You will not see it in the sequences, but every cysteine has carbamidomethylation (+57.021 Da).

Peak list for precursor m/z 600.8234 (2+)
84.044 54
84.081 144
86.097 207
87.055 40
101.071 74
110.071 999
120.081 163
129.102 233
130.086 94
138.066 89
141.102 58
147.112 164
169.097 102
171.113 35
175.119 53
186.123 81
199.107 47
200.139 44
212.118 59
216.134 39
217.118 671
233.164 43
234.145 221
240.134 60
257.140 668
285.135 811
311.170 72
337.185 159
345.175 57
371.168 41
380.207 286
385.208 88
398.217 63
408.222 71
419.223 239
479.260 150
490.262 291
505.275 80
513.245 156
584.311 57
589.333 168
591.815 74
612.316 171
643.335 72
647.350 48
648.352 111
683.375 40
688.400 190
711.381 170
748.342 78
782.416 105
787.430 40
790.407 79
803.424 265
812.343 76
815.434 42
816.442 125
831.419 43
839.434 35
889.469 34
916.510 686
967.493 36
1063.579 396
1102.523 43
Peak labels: 147.11 y1 | 234.15 y2 | 419.22 y4 | 490.26 y5 | 589.33 y6 | 688.40 y7 | 803.42 y8 | 916.51 y9 | 1063.58 y10 | 285.14 b2 | 398.22 b3 | 513.25 b4 | 612.32 b5 | 711.38 b6 | 782.42 b7 | 839.43 b8 | 967.49 b9 | 129.10 y1-H2O | 130.09 y1-NH3 | 216.13 y2-H2O | 217.12 y2-NH3 | 345.18 y3-NH3 | 380.21 b3-H2O | 257.14 a2 | 591.82 parent-H2O++ | 171.11 int. VA | 385.21 int. DVVA | 84.04 immonium Q-NH3 | 84.08 immonium K-NH3 | 86.10 immonium L/I | 101.07 immonium Q | 110.07 immonium H | 120.08 immonium F
Best match: HFLDVVAGQSK, probability 0.99
PTMs: none | Precursor mass error: +2.0 ppm | Share of listed intensity explained: 79% | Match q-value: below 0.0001 | From protein: Carbohydrate esterase family 16 protein (SMACR_00985, A0A8S8ZHI1) | Species: Sordaria macrospora | Precursor neutral mass: 1199.632 Da

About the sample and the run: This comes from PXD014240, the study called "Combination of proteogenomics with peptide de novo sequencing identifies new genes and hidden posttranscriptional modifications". Organism(s): Sordaria macrospora. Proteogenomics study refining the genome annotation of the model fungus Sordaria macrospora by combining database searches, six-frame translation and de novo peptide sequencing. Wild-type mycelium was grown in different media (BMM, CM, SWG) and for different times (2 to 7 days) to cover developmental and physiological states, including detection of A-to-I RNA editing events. The enzyme used for digestion was trypsin.